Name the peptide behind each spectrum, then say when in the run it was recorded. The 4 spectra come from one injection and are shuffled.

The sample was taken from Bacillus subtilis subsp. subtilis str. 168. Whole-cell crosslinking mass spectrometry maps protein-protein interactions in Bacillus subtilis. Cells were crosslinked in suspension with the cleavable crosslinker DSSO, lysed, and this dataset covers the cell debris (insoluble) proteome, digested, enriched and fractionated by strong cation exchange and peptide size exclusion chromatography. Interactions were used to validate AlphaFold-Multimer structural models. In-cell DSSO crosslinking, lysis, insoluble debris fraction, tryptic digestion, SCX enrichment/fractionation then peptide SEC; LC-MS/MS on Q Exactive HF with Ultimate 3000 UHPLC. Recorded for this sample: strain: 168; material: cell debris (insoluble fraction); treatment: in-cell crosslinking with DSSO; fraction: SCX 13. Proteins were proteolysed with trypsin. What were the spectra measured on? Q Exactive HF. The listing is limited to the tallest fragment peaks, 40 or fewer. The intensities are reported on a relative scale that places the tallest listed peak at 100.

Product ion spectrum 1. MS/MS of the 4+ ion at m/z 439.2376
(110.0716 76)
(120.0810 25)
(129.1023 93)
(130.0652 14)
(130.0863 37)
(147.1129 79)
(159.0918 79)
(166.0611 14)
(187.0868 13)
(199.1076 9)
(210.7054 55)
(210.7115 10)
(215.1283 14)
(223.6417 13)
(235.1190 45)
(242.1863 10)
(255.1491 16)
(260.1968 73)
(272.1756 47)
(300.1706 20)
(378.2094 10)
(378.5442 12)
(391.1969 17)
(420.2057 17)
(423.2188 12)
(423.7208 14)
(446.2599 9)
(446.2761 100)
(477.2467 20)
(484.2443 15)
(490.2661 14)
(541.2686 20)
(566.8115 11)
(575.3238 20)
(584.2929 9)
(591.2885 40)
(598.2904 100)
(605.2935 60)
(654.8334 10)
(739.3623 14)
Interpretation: KFDVDPHLENIWIK
ID confidence: high, 99%
Assignments:
110.07  immonium H
120.08  immonium F
129.10  y1-H2O+
130.09  y1-NH3+
147.11  y1+
159.09  immonium W
215.13  y3-NH3++
223.64  y3++
235.12  int. PH
242.19  y2-H2O+
260.20  y2+
272.18  int. IW-CO
300.17  int. IW
391.20  b3+
420.21  b7++
446.28  y3+
477.25  int. PHLE
490.27  b4+
541.27  b9++
566.81  y9-NH3++
575.32  y9++
591.29  int. PHLEN
598.29  b10++
605.29  b5+
654.83  b11++
739.36  b12-NH3++
Retention time: 62.3 min

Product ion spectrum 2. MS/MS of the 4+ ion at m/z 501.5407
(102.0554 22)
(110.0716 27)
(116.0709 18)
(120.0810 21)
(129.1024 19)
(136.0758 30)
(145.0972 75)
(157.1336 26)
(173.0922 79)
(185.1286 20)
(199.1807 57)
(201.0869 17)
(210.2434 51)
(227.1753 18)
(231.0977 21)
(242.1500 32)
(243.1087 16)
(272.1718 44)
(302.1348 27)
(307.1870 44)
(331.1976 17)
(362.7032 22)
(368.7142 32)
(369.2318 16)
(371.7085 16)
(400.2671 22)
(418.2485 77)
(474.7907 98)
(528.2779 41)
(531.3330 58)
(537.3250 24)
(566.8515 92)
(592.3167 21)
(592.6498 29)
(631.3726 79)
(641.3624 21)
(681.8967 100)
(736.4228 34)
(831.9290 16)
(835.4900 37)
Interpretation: TALQNITEALIVAQHKPR
ID confidence: high, 99%
Assignments:
102.06  immonium E
110.07  immonium H
145.10  a2+
157.13  int. AL-CO
173.09  b2+
185.13  int. AL
199.18  int. LI-CO
201.09  int. EA
227.18  int. LI
231.10  int. TE
242.15  int. LQ
243.11  int. QN
272.17  y2+
302.13  int. TEA
368.71  y6++
400.27  y3+
418.25  y7++
474.79  y8++
528.28  b5+
531.33  y9++
537.33  y4+
566.85  y10++
631.37  y11++
641.36  b6+
681.90  y12++
736.42  y6+
835.49  y7+
Retention time: 58.2 min

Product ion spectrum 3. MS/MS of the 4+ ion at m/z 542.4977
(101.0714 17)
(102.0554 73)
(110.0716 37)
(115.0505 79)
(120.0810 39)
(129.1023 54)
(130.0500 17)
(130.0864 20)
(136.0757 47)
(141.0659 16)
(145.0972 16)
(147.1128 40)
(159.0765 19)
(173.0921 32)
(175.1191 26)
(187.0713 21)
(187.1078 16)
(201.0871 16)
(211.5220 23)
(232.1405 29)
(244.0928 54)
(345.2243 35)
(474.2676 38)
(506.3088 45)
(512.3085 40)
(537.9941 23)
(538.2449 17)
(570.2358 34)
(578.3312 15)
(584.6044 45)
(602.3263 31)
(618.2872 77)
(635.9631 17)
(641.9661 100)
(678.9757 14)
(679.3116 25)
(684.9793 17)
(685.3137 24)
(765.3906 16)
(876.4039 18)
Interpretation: GGEATSENHDKEFYQEIGR
ID confidence: high, 99%
Assignments:
101.07  immonium Q
102.06  immonium E
110.07  immonium H
115.05  b2+
120.08  immonium F
136.08  immonium Y
145.10  int. AT-CO
159.08  int. GE-CO
173.09  int. AT
175.12  y1+
187.07  int. GE
201.09  int. EA
232.14  y2+
244.09  b3+
345.22  y3+
474.27  y4+
537.99  prec-H2O++++
538.24  prec-NH3++++
584.60  y14+++
602.33  y5+
618.29  y15+++
641.97  y16+++
684.98  y17+++
685.31  y17+++ 13C
765.39  y6+
876.40  y14++
Retention time: 28.3 min

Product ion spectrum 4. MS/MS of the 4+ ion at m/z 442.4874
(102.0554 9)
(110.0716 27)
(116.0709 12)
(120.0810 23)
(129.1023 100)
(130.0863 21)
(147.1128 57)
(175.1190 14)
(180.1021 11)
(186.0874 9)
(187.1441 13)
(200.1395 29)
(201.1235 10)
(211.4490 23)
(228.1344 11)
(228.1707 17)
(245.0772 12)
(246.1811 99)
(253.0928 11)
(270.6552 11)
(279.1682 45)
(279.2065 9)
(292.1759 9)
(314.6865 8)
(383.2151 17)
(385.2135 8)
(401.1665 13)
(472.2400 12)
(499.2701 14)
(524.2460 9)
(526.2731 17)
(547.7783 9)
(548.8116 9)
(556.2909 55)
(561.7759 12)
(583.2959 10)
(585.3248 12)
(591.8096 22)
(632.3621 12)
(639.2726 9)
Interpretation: VKDELANIDHSIADVK
ID confidence: high, 99%
Assignments:
102.06  immonium E
110.07  immonium H
129.10  y1-H2O+
130.09  y1-NH3+
147.11  y1+
186.09  int. AN
200.14  int. NI-CO
201.12  int. SI
228.13  int. NI
228.17  b2+
245.08  int. DE
246.18  y2+
253.09  int. DH
385.21  y7++
472.24  b4+
499.27  y9++
547.78  y10-NH3++
556.29  y10++
583.30  y11-NH3++
585.32  b5+
591.81  y11++
632.36  y6+
Retention time: 41.5 min